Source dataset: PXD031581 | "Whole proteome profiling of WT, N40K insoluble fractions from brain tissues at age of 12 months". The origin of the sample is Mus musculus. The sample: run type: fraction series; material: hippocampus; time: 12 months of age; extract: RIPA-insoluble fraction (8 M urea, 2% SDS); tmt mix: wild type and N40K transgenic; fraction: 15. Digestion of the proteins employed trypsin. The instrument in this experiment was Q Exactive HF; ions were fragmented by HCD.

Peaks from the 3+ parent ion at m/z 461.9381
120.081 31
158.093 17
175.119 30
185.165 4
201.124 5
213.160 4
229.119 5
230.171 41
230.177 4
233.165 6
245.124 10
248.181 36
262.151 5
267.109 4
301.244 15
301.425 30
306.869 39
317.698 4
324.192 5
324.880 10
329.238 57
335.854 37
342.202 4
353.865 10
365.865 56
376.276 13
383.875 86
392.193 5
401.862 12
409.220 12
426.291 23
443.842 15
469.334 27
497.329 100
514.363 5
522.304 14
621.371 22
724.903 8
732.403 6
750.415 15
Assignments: 120.081: F immonium | 158.093: y1-NH3 | 175.119: y1 | 185.165: int. VL-CO | 201.124: int. EV-CO | 213.160: int. VL | 229.119: int. EV | 230.171: intact tag | 245.124: y2-NH3 | 262.151: y2 | 267.109: int. HE | 301.244: a1 | 317.698: b4²⁺ | 324.192: int. EVL-H2O | 329.238: b1 | 342.202: int. EVL | 392.193: y3-NH3 | 409.220: y3 | 426.291: b2 | 469.334: a3 | 497.329: b3 | 522.304: y4 | 621.371: y5 | 732.403: y6-H2O | 750.415: y6
Peptide: (tmt)-VPAHEVLFSR
Posterior probability: 99%
Modified residues: a TMT 6/10/11-plex tag on the N-terminus | Molecular formula: C61[13C]4H103N16[15N]O16 | Error: +3.7 ppm | Explained intensity: 56% | Bonds covered: 9 of 9 | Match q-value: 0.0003 | Protein match: Dysferlin (Dysf, Q9ESD7) | Position in protein: 819-828 | Organism: Mus musculus | Measured neutral mass: 1382.792 Da